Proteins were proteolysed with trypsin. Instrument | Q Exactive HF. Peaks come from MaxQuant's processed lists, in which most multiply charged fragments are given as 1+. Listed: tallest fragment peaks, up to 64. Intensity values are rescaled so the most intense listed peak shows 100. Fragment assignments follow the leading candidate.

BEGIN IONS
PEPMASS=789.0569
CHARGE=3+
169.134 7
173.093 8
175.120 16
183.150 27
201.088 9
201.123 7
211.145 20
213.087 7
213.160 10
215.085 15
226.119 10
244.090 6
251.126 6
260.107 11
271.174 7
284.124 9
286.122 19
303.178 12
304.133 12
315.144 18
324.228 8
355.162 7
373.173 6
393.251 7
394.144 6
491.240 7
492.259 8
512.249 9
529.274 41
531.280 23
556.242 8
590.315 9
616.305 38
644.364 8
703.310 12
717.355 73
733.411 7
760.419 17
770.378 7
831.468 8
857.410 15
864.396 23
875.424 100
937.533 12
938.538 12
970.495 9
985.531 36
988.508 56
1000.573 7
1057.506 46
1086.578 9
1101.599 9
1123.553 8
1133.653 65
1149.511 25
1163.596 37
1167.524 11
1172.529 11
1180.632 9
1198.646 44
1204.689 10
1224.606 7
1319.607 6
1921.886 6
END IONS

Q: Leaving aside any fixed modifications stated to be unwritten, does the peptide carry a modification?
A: No modifications to list.

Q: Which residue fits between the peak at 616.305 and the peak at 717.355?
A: Difference 101.050, in line with threonine (T) (residue mass 101.048).

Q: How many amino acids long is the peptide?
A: It has 23 residues.

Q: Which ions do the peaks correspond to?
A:
175.120 y1 +R
303.178 y3 +GA
529.274 y5 +PE
616.305 y6 +S
717.355 y7 +T
875.424 y9 +SA
988.508 y10 +L
1101.599 y11 +I
1198.646 y12 +P
304.133 b3 +MTA
864.396 b8
1167.524 b11 +MAT
512.249 y5-17
770.378 y8-18
857.410 y9-18
970.495 y10-18
1180.632 y12-18
215.085 b2-18
286.122 b3-18
1149.511 b11-18
173.093 TA internal
183.150 PI-28 internal
201.123 LS internal
211.145 PI internal
284.124 PEG internal
324.228 PIL internal
355.162 PEGA internal

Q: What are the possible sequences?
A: MTALGFNEMATPILSATSPEGAR
Probability correct: 0.99